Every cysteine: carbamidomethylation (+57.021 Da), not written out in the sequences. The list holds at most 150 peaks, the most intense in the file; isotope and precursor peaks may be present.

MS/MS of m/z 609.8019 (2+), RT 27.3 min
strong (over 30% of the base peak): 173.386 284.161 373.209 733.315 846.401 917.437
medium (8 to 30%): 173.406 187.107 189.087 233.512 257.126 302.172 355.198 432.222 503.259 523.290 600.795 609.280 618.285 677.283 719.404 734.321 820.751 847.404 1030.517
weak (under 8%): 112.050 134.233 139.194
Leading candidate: STLAIDDAGEAR (prob. 99%)
Elemental formula: C49H83N15O21 | Calculated monoisotopic mass: 1217.5888 Da | Protein match: Probable transcriptional regulatory protein FEAC_02710 (FEAC_02710, A0A0D8FY58) | Residues: 204-215 | Observed mass: 1217.589 Da | Cleavage: one end was not made by the enzyme | Residues the ladder does not order: S1-T2, G9-R12
Annotation: 189.09 b2, 284.16 b3-H2O, 302.17 b3, 355.20 b4-H2O, 373.21 b4, 432.22 y4, 503.26 y5, 600.80 parent-H2O++, 618.29 y6, 733.32 y7, 734.32 y7 13C, 846.40 y8, 847.40 y8 13C, 917.44 y9, 1030.52 y10

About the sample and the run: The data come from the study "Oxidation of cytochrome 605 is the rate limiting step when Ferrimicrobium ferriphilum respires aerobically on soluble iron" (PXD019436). The sample was prepared from Ferrimicrobium acidiphilum DSM 19497. The sample: run type: fraction series; strain: DSM 19497; material: cells; fraction: basic reverse phase fraction 02. Proteolysis was carried out with trypsin. The fragmentation method was HCD, and the measurements were made on Orbitrap Fusion.